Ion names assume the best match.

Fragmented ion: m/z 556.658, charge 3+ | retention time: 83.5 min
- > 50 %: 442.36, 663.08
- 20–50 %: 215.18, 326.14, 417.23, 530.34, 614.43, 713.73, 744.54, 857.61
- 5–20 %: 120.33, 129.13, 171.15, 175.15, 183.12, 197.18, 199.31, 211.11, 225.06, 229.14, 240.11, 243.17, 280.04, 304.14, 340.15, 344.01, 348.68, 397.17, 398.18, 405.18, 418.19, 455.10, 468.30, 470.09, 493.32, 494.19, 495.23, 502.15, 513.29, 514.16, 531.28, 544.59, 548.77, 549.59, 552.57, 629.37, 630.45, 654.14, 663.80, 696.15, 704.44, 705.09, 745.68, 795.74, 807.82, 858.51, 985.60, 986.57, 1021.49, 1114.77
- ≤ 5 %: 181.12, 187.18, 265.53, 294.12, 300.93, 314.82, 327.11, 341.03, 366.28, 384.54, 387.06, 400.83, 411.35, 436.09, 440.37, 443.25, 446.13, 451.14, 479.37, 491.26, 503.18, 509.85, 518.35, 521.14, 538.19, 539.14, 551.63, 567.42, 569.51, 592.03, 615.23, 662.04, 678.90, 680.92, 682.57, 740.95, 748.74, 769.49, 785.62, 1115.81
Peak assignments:
mz,ion
175.15,y1
304.14,y2
417.23,y3
530.34,y4
629.37,y5
744.54,y6
857.61,y7
985.60,y8
493.32,y8(2+)
1114.77,y9
614.43,y10(2+)
663.08,y11(2+)
442.36,y11(3+)
713.73,y12(2+)
243.17,b2
513.29,y4-NH3
654.14,y11-H2O(2+)
225.06,b2-H2O
326.14,b3-H2O
215.18,a2
418.19,y3+i
531.28,y4+i
630.45,y5+i
745.68,y6+i
858.51,y7+i
986.57,y8+i
1115.81,y9+i
ID: ELTPIEKLDVLIER
Certainty: 0.50
Alternative assignments: ELTPLEKLDVLIER [0.50]
Leucine and isoleucine cannot be told apart here.
Neutral mass: 1666.952 Da

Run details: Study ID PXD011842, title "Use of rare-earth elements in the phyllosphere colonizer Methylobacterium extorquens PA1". Origin (species): Methylorubrum extorquens PA1. The enzyme used for digestion was trypsin. Instrument: Orbitrap Fusion (fragmentation by HCD). Expect fragment mass errors of up to 0.5 m/z.